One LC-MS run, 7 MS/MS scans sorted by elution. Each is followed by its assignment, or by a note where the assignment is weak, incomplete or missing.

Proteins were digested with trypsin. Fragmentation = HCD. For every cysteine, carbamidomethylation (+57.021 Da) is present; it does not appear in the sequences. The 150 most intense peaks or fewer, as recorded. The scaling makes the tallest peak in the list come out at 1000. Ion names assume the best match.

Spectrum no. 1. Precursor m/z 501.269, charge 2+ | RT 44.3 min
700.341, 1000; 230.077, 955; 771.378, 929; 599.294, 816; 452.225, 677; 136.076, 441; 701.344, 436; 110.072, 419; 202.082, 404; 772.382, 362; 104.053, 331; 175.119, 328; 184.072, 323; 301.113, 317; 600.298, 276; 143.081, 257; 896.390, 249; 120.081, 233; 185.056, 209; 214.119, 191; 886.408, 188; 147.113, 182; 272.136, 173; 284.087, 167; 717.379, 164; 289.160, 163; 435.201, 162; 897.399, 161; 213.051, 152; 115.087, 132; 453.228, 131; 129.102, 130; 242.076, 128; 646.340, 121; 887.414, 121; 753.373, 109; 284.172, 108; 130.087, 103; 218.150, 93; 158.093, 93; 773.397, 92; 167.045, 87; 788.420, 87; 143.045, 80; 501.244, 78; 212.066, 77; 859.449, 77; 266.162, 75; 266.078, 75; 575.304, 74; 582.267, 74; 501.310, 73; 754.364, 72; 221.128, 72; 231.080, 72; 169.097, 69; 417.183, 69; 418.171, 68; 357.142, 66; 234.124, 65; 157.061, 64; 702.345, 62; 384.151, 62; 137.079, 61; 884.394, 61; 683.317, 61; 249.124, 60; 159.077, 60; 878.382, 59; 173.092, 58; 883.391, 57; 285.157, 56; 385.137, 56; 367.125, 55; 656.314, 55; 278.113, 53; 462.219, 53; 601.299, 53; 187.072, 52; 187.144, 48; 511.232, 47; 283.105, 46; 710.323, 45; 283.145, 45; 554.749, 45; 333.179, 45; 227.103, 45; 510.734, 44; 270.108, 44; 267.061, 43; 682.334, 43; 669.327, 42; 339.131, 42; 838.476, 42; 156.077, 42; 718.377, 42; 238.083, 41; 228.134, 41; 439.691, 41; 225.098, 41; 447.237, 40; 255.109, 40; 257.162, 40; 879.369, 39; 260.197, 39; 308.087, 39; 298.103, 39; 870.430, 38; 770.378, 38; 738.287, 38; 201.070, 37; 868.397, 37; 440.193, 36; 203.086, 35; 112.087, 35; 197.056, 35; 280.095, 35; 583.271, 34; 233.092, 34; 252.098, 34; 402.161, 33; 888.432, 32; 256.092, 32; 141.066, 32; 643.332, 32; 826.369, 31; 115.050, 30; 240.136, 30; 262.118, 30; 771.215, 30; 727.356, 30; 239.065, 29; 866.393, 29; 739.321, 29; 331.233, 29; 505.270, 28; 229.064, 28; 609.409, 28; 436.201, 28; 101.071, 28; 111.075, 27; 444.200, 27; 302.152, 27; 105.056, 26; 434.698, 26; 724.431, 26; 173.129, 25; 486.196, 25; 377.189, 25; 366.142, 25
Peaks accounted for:
y1 +K 147.113
y2 +A 218.150
y3 +D 333.179
y4 +E 462.219
y5 +L 575.304
y6 +A 646.340
y7 +A 717.379
y8 +A 788.420
y9 +A 859.449
b2 +AA 143.081
b3 +A 214.119
b4 +A 285.157
y1-18 129.102
y1-17 130.087
a2 115.087
a4 257.162
y7 iso1 718.377
ID: AAAAAALEDAK
How sure: high
Molecular formula: C42H72N12O16
Backbone bonds with an ion: 9 of 10
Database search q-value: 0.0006
Residues the ladder does not order: none

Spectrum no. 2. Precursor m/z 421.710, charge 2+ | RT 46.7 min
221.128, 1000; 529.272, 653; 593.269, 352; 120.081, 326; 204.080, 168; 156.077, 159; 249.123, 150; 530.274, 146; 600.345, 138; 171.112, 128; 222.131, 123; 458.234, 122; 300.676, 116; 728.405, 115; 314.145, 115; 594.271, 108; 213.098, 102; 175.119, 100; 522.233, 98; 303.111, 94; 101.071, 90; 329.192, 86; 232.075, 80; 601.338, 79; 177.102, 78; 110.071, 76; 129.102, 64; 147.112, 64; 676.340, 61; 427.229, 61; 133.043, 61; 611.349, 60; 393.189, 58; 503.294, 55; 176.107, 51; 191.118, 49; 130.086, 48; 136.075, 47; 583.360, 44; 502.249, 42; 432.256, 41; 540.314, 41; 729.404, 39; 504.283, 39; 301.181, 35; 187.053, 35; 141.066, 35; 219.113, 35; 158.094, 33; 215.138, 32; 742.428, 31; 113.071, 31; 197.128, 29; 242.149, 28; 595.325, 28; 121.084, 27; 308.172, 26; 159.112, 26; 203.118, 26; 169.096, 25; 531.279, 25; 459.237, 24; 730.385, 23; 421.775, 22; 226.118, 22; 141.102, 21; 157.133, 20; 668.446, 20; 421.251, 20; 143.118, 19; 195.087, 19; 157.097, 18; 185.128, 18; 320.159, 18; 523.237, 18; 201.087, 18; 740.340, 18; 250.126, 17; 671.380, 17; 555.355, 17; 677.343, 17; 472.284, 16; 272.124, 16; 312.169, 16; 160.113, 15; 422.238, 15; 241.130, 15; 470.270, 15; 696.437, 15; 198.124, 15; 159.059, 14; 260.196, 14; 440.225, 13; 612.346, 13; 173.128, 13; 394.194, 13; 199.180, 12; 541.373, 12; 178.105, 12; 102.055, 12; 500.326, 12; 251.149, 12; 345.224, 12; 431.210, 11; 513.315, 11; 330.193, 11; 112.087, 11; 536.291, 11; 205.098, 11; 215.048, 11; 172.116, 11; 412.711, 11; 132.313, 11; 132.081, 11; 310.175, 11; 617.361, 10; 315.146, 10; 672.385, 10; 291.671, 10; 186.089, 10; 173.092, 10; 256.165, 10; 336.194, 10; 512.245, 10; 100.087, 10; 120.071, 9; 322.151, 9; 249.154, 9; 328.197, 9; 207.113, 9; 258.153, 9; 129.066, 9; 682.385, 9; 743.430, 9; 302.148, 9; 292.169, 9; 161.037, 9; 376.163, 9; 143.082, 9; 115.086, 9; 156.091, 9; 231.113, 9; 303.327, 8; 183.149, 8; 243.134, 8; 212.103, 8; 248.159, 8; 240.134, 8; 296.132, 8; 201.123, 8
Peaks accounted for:
y1 +H 156.077
y2 +G 213.098
y3 +T 314.145
y4 +I 427.229
y5 +L 540.314
y6 +A 611.349
y7 +A 682.385
b2 +CA 232.075
b3 +A 303.111
y2-18 195.087
y3-18 296.132
a1 133.043
a2 204.080
prec-18^2 412.711
internal AAL 256.165
imm H 110.071
y3 iso1 315.146
y6 iso1 612.346
ID: CAALITGH
How sure: medium

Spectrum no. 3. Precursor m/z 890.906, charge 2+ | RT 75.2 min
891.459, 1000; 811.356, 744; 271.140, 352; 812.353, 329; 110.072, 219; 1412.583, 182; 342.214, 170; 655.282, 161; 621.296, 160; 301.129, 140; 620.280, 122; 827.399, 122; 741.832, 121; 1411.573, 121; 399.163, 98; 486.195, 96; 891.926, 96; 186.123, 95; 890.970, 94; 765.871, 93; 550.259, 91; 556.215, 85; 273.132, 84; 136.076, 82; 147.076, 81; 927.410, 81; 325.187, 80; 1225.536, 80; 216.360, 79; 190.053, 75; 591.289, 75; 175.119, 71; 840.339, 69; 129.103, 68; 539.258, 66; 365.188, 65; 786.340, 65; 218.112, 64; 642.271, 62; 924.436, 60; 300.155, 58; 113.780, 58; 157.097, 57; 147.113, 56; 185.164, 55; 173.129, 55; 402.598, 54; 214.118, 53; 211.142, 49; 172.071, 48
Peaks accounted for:
y4 399.163
y5 +S 486.195
y8 +PEV 811.356
y9 +I 924.436
y12 +DDA 1225.536
b2 +VG 157.097
b3 +N 271.140
b9-17 840.339
a2 129.103
internal GN 172.071
internal NV-28 186.123
internal NV 214.118
internal DAI 300.155
internal PEVSH 550.259
internal PEVSHA 621.296
imm H 110.072
y8 iso1 812.353
ID: VGNVGEDDAIPEVSHAGD
How sure: high
Molecular formula: C73H113N21O31
Backbone bonds with an ion: 7 of 17
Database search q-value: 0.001
Residues the ladder does not order: V1-G2, V4-E6, D7-A9, P11-V13, H15-D18

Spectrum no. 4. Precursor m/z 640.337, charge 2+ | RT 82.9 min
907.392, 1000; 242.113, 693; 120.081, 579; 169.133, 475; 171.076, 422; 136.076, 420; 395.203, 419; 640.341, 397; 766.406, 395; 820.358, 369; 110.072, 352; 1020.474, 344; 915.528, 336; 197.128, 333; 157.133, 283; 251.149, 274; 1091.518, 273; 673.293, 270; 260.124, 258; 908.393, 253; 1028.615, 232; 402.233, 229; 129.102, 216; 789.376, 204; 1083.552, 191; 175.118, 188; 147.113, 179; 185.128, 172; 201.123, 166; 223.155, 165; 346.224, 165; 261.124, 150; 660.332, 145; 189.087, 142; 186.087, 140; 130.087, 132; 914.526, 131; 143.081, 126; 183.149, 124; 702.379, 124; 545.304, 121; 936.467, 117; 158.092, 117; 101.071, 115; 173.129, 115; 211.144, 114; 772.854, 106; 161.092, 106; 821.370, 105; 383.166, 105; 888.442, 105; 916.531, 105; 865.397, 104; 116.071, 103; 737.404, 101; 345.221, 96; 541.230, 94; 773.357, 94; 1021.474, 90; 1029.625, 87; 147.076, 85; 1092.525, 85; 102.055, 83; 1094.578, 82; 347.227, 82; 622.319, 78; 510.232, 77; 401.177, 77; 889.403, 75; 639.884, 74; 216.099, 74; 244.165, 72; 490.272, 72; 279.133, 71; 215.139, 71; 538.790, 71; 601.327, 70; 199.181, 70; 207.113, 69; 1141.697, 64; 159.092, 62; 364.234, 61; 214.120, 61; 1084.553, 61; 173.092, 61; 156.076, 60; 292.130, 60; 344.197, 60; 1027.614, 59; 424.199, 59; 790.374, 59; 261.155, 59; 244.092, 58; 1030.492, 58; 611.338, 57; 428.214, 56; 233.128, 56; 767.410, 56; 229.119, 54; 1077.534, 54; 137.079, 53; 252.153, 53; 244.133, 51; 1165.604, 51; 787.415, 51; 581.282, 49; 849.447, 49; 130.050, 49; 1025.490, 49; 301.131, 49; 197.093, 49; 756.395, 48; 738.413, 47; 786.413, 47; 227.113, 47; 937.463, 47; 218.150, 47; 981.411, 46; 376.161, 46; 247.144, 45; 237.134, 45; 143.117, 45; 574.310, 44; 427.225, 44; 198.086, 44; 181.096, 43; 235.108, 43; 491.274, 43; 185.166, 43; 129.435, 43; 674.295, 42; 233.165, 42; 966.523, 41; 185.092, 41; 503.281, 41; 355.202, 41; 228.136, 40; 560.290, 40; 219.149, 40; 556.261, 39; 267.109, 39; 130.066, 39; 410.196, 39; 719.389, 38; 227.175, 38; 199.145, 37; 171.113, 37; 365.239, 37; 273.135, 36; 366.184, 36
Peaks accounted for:
y1 +K 147.113
y2 +A 218.150
y4 +PS 402.233
y5 +T 503.281
y8 +GAA 702.379
y9 +F 849.447
y10 +S 936.467
y11 +F 1083.552
b2 +PV 197.128
b3 +F 344.197
y1-18 129.102
y1-17 130.087
y2-17 201.123
y12-17 1165.604
b5-18 560.290
a2 169.133
prec^2 640.341
imm F 120.081
y10 iso1 937.463
y11 iso1 1084.553
ID: PVFSFGAATPSAK
How sure: fairly high
Molecular formula: C60H90N14O17
Backbone bonds with an ion: 8 of 12
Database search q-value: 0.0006
Residues the ladder does not order: P1-V2, G6-A8, P10-S11

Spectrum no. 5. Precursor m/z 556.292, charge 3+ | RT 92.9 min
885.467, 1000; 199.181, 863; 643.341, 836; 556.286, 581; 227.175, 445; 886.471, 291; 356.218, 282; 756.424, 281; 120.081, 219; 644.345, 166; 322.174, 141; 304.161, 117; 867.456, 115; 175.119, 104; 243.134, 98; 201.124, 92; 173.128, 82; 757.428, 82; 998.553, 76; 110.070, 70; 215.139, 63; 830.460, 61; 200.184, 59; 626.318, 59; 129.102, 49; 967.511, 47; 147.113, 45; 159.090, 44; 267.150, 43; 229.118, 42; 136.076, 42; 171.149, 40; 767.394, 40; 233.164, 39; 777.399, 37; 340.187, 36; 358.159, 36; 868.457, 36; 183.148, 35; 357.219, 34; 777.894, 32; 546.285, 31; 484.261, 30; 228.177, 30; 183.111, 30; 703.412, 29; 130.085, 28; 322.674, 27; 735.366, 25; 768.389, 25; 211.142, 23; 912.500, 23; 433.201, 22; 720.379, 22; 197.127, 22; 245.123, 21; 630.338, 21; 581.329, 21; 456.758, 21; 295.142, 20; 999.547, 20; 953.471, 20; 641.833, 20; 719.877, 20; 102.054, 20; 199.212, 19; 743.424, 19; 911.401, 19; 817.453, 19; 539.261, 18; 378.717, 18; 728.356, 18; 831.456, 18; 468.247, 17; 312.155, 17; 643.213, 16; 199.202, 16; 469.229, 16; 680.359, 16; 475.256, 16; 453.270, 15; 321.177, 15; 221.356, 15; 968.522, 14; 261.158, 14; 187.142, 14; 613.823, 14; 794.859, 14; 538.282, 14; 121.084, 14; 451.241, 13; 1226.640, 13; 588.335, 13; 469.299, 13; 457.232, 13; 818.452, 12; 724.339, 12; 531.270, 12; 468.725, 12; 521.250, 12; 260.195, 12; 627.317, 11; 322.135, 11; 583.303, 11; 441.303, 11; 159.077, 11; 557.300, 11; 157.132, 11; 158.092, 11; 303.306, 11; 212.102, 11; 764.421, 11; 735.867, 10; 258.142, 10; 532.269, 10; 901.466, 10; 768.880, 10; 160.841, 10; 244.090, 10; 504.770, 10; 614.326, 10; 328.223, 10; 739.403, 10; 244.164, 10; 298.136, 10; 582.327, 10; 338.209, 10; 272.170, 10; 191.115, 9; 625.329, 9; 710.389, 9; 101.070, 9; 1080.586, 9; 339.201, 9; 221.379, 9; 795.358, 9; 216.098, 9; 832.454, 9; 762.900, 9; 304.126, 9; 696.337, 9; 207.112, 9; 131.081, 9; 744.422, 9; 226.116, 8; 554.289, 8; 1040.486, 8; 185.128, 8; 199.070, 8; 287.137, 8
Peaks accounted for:
y1 +R 175.119
y2 +P 272.170
y4 +QM 531.270
y5 +V 630.338
y6 +I 743.424
y7 +S 830.460
y8 +H 967.511
y8^2 484.261
y9 +L 1080.586
y11^2 +DS 641.833
y13^2 +GV 719.877
y14^2 +D 777.399
b2 +LD 229.118
y1-17 158.092
y8-18^2 475.256
y14-17^2 768.880
a2 201.124
a3 258.142
imm Q 101.070
imm H 110.070
y13^2 iso1 720.379
y6 iso1 744.422
y14^2 iso1 777.894
y7 iso1 831.456
y7 iso2 832.454
y8 iso1 968.522
ID: LDGVDSLHSIVQMPR
How sure: fairly high
Molecular formula: C71H119N21O23S
Backbone bonds with an ion: 11 of 14
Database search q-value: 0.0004
Residues the ladder does not order: G3-V4, D5-S6, Q12-M13

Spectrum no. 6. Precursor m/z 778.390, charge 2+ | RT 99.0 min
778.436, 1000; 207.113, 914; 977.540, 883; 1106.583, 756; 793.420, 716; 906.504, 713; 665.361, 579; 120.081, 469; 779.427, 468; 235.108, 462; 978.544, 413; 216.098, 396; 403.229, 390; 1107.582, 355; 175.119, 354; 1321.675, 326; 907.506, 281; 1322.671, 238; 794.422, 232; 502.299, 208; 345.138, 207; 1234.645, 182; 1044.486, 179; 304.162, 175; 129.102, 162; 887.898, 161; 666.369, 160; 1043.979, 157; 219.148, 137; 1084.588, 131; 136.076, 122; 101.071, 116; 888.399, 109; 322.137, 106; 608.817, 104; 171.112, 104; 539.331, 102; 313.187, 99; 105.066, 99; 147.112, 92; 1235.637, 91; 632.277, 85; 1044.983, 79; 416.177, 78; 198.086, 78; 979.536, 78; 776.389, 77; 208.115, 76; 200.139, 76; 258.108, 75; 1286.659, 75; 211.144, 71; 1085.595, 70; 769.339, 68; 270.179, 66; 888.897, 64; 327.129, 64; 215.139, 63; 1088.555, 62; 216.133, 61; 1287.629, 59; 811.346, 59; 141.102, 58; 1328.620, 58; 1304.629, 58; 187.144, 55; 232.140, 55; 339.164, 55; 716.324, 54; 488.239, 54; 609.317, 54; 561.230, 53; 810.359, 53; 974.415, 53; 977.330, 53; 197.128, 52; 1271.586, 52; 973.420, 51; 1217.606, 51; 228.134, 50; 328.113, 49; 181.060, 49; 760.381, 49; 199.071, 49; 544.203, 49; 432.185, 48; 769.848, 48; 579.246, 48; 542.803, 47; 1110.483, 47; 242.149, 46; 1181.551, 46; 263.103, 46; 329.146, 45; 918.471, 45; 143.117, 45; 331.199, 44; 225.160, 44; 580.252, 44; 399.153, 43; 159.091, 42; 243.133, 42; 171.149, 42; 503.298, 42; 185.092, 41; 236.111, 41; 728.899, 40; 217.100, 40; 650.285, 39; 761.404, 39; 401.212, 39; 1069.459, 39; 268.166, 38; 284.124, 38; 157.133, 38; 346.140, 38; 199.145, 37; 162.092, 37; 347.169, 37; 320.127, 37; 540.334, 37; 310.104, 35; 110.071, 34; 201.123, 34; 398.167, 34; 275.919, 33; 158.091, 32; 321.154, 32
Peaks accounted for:
y1 +R 175.119
y2 +E 304.162
y3 +V 403.229
y4 +V 502.299
y5 +Y 665.361
y6 +Q 793.420
y7 +L 906.504
y8 +A 977.540
y9 +E 1106.583
y10 +Q 1234.645
y11 +S 1321.675
b2 +SF 235.108
b3 +S 322.137
b5 +QE 579.246
y1-17 158.091
y6-17 776.389
y10-17 1217.606
y10-18^2 608.817
b4-18 432.185
b5-18 561.230
a2 207.113
internal VV-28 171.149
internal SQ-18 198.086
internal VV 199.145
internal SQ 216.098
internal LQ 242.149
internal QE 258.108
internal ALQ 313.187
internal SQE-18 327.129
internal QEA 329.146
internal SQE 345.138
internal SQEA 416.177
imm Q 101.071
imm F 120.081
imm Y 136.076
a2 iso1 208.115
internal SQ iso1 217.100
b2 iso1 236.111
internal SQE iso1 346.140
y4 iso1 503.298
y10-18^2 iso1 609.317
y5 iso1 666.369
y6 iso1 794.422
y7 iso1 907.506
y8 iso1 978.544
y9 iso1 1107.582
y11 iso1 1322.671
ID: SFSQEALQYVVER
How sure: high
Molecular formula: C69H106N18O23
Backbone bonds with an ion: 11 of 12
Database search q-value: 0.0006
Residues the ladder does not order: S1-F2

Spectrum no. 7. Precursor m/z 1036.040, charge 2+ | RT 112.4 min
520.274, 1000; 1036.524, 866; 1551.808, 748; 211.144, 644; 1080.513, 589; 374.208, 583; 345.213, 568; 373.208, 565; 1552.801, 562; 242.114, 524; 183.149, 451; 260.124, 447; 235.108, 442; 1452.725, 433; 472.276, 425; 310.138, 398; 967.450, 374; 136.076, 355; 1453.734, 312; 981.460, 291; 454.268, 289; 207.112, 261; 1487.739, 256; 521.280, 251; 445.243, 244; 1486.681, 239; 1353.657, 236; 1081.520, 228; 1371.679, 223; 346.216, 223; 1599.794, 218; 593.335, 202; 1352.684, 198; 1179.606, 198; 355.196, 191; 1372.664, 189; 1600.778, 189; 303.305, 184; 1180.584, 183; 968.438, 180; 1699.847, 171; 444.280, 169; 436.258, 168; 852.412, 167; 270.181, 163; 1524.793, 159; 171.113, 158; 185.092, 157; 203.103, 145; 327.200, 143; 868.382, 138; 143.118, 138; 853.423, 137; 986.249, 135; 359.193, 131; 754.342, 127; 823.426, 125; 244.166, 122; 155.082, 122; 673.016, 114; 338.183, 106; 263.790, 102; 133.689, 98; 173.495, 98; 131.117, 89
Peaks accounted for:
y3 +YAG 310.138
y5 +PI 520.274
y14 1371.679
y16 +LD 1599.794
b2 +TT 203.103
b3 +G 260.124
b4 +I 373.208
b5 +V 472.276
b14 1353.657
b15 +V 1452.725
b16 +V 1551.808
b2-18 185.092
b3-18 242.114
b4-18 355.196
b5-18 454.268
a4 345.213
a5 444.280
internal GI-28 143.118
internal GI 171.113
internal PI-28 183.149
internal YA-28 207.112
internal PI 211.144
internal YA 235.108
internal GIV 270.181
internal VTH 338.183
internal PIY 374.208
internal PIYA 445.243
imm Y 136.076
a4 iso1 346.216
y5 iso1 521.280
b15 iso1 1453.734
b16 iso1 1552.801
ID: TTGIVLDSGDGVTHVVPIYAG
How sure: fairly high
Molecular formula: C92H147N23O31
Backbone bonds with an ion: 9 of 20
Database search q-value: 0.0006
Residues the ladder does not order: L6-D7, S8-H14, P17-I18, Y19-G21